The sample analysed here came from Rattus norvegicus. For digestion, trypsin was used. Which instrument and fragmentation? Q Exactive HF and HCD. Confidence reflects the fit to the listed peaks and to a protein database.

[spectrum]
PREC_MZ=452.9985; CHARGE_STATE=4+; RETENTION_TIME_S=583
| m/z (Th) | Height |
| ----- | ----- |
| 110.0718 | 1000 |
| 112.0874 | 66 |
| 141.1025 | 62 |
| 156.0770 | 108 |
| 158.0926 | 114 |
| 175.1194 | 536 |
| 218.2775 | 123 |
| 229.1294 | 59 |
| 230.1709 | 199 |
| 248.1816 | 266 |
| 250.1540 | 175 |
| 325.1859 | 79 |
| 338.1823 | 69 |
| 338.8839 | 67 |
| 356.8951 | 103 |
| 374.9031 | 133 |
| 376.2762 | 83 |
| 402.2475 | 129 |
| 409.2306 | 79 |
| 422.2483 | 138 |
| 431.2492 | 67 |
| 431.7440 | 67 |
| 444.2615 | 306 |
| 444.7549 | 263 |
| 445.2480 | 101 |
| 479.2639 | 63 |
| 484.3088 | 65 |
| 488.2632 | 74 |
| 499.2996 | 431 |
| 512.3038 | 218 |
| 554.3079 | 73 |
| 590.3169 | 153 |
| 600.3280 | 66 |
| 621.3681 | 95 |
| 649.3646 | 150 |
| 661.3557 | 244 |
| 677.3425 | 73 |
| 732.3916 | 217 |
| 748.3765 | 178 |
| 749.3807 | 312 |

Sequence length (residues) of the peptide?
The peptide has 16 residues.

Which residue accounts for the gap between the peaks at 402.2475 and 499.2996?
That is a gap of 97.0521, so it matches proline (P) (residue mass 97.0528).

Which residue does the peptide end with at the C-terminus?
R = arginine.

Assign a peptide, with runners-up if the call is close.
1. (tmt)-PGQHPAASPTHPGAVR (99%)

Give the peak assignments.
Imm-H 110.0718 | y1 175.1194 | y5 499.2996 | b3 512.3038 | intact tag 230.1709 | y5^2+ 250.1540 | b4 649.3646 | y4 402.2475 | y1-NH3 158.0926 | a4 621.3681 | b4^2+ 325.1859 | b6^2+ 409.2306 | b8^2+ 488.2632 | Imm-R-NH3 112.0874 | a3 484.3088 | b8-H2O^2+ 479.2639

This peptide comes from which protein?
Kinesin-1 heavy chain (Kif5b, Q2PQA9), residues 926 to 941.

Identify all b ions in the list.
b3, b4, b6 and b8.

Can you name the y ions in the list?
y1, y4 and y5.

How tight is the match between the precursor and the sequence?
Taking 452.9984 as the calculated m/z, the error equals +0.2 ppm.